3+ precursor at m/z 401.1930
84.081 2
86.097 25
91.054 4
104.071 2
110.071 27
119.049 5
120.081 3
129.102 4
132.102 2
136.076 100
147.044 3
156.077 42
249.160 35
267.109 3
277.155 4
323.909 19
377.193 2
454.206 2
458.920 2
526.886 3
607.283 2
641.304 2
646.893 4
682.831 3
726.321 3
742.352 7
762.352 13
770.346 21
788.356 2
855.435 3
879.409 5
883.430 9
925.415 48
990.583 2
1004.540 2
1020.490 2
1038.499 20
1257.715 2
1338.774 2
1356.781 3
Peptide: YLYGRYTEH (99%)
PTMs: none | Molecular formula: C56H76N14O16 | Calculated monoisotopic mass: 1200.5564 Da | Mass error: +0.7 ppm | Bond coverage: 4 of 8 | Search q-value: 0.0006 | Taxon: Homo sapiens | Precursor neutral mass: 1200.557 Da | Order taken from the database: G4-E8
Ion assignments: imm. L/I = 86.10, imm. H = 110.07, imm. Y = 136.08, y1 = 156.08, a2 = 249.16, y2-H2O = 267.11, b2 = 277.16, int(YGR) = 377.19, y7-H2O 2+ = 454.21, y6 = 762.35, y7 = 925.42, y8-H2O = 1020.49, y8 = 1038.50

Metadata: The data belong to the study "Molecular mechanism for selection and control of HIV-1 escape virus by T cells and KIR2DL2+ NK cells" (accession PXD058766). The study's record names Homo sapiens and Human immunodeficiency virus 1. HLA class I-peptide complexes immunoprecipitated with W6/32 from infected cells, acid-eluted, RP-HPLC pre-fractionated into odd/even pools; nanoLC C18 60 min gradient, Q Exactive HF-X DDA, HCD. Sample details: strain: CD4.221-C*12:02; material: B lymphoblastoid cells; treatment: HIV-1 NL4-3 PolV472A infection; genotype: virus Pol V472A mutant; time: 3 days post infection; extract: HLA class I peptides (W6/32 immunoprecipitation); fraction: odd fraction pool. The peptides were not produced by a protease digestion step.